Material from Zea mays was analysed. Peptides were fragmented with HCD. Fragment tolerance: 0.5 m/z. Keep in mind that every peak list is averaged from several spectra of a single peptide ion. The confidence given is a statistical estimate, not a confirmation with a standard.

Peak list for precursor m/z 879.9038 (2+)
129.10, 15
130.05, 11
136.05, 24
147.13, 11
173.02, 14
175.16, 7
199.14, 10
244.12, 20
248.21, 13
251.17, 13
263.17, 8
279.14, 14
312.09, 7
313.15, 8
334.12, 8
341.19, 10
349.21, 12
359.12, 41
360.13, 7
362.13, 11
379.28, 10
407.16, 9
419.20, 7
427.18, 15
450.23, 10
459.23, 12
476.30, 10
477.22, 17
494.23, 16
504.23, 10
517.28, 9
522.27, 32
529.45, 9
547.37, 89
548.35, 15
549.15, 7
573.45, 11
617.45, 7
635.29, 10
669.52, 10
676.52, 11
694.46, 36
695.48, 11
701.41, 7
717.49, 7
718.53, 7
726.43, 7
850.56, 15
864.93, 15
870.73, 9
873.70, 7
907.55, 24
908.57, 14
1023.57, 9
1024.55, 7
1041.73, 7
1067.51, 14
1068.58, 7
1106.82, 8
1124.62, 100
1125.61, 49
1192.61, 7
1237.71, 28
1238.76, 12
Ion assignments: 147.13 = y1, 248.21 = y2, 349.21 = y3, 450.23 = y4, 547.37 = y5, 694.46 = y6, 850.56 = y8, 907.55 = y9, 1067.51 = y10, 1124.62 = y11, 1237.71 = y12, 173.02 = b2, 244.12 = b3, 359.12 = b4, 522.27 = b5, 635.29 = b6, 129.10 = y1-18, 341.19 = b4-18, 504.23 = b5-18, 617.45 = b6-18, 494.23 = a5, 136.05 = Imm-Y, 360.13 = b4 isotope, 548.35 = y5 isotope, 695.48 = y6 isotope, 908.57 = y9 isotope, 1068.58 = y10 isotope, 1125.61 = y11 isotope, 1238.76 = y12 isotope
Candidate sequences:
#1 DGADYIGC[+57.0215]GGVFPTTTK (prob. 99%)
Mods: carbamidomethylation on C8; Formula: C76H115N19O27S